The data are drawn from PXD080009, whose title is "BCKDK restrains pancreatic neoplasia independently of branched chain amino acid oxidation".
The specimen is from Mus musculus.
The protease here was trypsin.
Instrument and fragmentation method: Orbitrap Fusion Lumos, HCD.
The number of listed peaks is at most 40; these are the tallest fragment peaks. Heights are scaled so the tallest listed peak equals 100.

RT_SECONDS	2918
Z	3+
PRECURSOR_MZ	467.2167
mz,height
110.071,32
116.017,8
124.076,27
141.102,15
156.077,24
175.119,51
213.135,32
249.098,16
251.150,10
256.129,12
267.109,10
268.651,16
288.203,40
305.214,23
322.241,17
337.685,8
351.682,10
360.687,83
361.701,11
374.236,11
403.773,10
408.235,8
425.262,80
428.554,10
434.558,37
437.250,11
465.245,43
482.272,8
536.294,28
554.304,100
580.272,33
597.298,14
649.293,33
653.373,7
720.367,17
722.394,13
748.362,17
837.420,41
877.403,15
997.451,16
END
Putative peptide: (+304.21)-C(+57.02)DS(+79.97)VEHLR
Conf.: near certain, 99%
Competing matches: none found
Molecular formula: C48[13C]7H92N15[15N]2O21PS | Monoisotopic mass: 1398.6288 Da | Backbone bonds with an ion: 7 of 7 | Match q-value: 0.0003 | Residues whose order the peaks leave open: none
Peak identities: 175.119 (y1); 288.203 (y2); 425.262 (y3); 213.135 (y3^2); 554.304 (y4); 653.373 (y5); 465.245 (b1); 580.272 (b2); 408.235 (y3-17); 536.294 (y4-18); 268.651 (y4-18^2); 722.394 (y6-98); 361.701 (y6-98^2); 837.420 (y7-98); 649.293 (b3-98); 748.362 (b4-98); 877.403 (b5-98); 437.250 (a1); 434.558 (precursor-98^3); 249.098 (int EH-18); 251.150 (int HL); 267.109 (int EH); 110.071 (immonium H); 305.214 (whole tag)